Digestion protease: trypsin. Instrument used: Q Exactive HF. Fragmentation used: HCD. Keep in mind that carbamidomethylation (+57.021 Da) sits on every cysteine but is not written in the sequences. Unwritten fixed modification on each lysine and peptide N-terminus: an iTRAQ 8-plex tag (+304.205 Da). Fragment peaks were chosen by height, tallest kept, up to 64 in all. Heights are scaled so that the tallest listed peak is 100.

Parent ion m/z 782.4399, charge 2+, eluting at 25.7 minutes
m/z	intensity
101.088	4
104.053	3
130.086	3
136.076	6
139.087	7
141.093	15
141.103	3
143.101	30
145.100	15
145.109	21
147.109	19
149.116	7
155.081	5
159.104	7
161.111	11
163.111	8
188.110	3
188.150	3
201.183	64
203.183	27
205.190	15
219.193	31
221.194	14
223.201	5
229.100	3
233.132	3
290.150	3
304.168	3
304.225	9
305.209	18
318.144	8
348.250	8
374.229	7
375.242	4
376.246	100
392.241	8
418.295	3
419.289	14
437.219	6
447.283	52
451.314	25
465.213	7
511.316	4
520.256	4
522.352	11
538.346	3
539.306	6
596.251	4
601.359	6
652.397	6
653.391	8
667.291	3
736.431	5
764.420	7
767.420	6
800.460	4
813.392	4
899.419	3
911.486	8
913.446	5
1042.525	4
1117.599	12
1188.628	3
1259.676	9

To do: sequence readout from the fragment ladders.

The precursor ion at m/z 782.4399 carries charge 2+, so its neutral mass is 1562.865 Da.

From a start of water plus a proton (19.018), the y ions read from the C-terminal end:
y1 451.314: +432.296 = K(+304.21)
y2 522.352: +71.038 = A
y3 653.391: +131.039 = M
y4 800.460: +147.069 = F
y? 1117.599: +317.139 = a gap (could be M + W, in either order)
y? 1188.628: +71.029 = A
MH+ exceeds the last y ion by 375.24, corresponding to A with the terminal +304.21

Here is the b series, read from the N-terminus and starting from a proton (1.007):
b1 376.246: +375.239 = A with the terminal +304.21
b2 447.283: +71.037 = A
b4 601.359: +154.076 = a gap (could be G + P, in either order)
b5 764.420: +163.061 = Y
b6 911.486: +147.066 = F
b7 1042.525: +131.039 = M
From the last b ion up to MH+ less water: 503.34 = a gap (could be A + K(+304.21), in either order)

From these steps alone: AA(154.076 Da)YFMAK.

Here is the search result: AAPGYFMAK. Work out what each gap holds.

- PG: calculated 154.074, observed 154.076
Its calculated mass is 1562.874 Da, and the precursor gives 1562.865.

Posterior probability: 99%
Fragment ions:
ion	m/z
b1	376.246
b2	447.283
y1	451.314
intact tag	305.209
a2	419.289
y7	1117.599
y2	522.352
y3	653.391
internal PGY	318.144
a1	348.250
b6	911.486
internal PGYF	465.213
b5	764.420
immonium Y	136.076
b4	601.359
internal PGYFM	596.251
b7	1042.525
y4	800.460
immonium M	104.053
y8	1188.628